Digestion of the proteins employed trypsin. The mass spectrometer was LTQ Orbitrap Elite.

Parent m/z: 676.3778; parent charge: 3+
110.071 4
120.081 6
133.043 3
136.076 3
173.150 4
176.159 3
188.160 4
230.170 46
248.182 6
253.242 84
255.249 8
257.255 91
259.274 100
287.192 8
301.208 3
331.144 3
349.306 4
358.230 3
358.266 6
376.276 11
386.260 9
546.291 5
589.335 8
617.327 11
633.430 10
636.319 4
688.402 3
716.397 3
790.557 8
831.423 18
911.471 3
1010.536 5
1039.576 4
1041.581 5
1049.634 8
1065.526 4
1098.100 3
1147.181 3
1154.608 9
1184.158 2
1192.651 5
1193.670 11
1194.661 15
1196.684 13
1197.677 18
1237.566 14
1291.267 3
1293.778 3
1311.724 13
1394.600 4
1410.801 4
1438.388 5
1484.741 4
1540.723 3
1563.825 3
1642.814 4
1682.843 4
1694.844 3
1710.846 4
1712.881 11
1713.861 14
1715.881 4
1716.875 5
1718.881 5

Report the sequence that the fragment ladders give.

Precursor m/z 676.3778 at 3+ works out to 2026.112 Da neutral mass.

Series: y; read from: C-terminus; start: water plus a proton (19.018):
y1 376.276: +357.258 = K(+229.16)
y3 790.557: +414.281 = tentatively G + K(+229.16), order unknown
y 1049.634: +259.077 = an unassigned stretch
y 1311.724: +262.090 = tentatively D + F, or M + M, order unknown
y 1410.801: +99.077 = V
Interval from the last y ion to the full peptide (MH+): 616.32 = an unassigned stretch

From a start of one proton (1.007), the b ions read from the N-terminal end:
b1 287.192: +286.185 = G with the terminal +229.16
b2 386.260: +99.068 = V
b3 546.291: +160.031 = C(+57.02)
b4 617.327: +71.036 = A
b5 716.397: +99.070 = V
b6 831.423: +115.026 = D
b8 1065.526: +234.103 = tentatively A + Y, or F + S, or H + P, order unknown
b10 1237.566: +172.040 = tentatively D + G, order unknown
The whole peptide (MH+ - H2O) lies 771.54 above the last b ion, matching an unassigned stretch

Given the precursor mass, the b ion at 831.423 and the y ion at 1049.634 break bonds that are 147.07 apart: F
Given the precursor mass, the b ion at 1065.526 and the y ion at 1049.634 break bonds that are 87.03 apart: S

Result: [+229.1629]-GVC[+57.0215]AVDFS[172.040][414.281]K[+229.1629], incomplete where a mass is shown.

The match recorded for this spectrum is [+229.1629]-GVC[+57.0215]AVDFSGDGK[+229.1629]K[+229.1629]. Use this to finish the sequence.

Gap 172.040 -> GD (172.048)
Gap 414.281 -> GK[+229.1629] (414.279)
Calculated mass 2026.113 Da; observed 2026.112 Da.

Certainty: 0.99
Peak identities: y_1 376.28; y_3 790.56; y_6 1049.63; y_8 1311.72; y_9 1410.80; b_1 287.19; b_2 386.26; b_3 546.29; b_4 617.33; b_5 716.40; b_6 831.42; b_8 1065.53; b_10 1237.57; a_2 358.27; a_4 589.34; a_5 688.40; internal VC[+57.0215]A 331.14; Imm-F 120.08; Imm-C(cam) 133.04; whole tag 230.17